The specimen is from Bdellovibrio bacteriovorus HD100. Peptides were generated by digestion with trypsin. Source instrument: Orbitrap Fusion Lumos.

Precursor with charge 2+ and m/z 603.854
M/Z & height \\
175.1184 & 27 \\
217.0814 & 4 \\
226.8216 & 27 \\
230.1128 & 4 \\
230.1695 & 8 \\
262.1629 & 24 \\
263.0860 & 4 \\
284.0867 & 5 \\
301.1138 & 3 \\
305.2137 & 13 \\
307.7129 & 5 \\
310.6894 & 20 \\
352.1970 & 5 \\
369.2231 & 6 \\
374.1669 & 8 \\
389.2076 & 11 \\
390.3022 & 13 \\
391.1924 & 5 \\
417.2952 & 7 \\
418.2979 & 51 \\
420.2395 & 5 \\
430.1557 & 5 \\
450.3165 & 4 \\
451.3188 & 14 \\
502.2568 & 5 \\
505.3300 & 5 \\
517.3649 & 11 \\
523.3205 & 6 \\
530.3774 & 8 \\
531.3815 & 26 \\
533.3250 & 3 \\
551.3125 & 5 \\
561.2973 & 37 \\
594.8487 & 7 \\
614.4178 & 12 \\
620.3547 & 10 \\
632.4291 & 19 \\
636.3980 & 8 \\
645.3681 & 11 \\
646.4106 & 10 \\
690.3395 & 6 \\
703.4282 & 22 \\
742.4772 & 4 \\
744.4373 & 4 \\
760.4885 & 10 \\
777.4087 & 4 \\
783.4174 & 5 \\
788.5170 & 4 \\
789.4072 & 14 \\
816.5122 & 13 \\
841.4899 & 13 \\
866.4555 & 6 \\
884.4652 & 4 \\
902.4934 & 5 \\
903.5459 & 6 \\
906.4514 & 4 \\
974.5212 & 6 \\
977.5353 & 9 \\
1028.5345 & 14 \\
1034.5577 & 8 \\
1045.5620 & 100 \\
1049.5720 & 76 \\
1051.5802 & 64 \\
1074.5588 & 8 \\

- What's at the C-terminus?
  It is arginine (R).

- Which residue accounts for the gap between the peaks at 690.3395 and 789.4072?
  The difference is 99.0677, which corresponds to valine (V), residue mass 99.0684.

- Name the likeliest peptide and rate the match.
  {"(tmtpro)-IVEGLSER": "99%"}

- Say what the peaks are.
  175.1184 -> y1; 305.2137 -> cleaved tag; 374.1669 -> y3-NH3; 390.3022 -> a1; 391.1924 -> y3; 418.2979 -> b1; 517.3649 -> b2; 561.2973 -> y5; 594.8487 -> prec-H2O²⁺; 646.4106 -> b3; 690.3395 -> y6; 703.4282 -> b4; 788.5170 -> a5; 789.4072 -> y7; 816.5122 -> b5; 903.5459 -> b6

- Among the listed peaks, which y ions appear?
  y1, y3, y5, y6 and y7.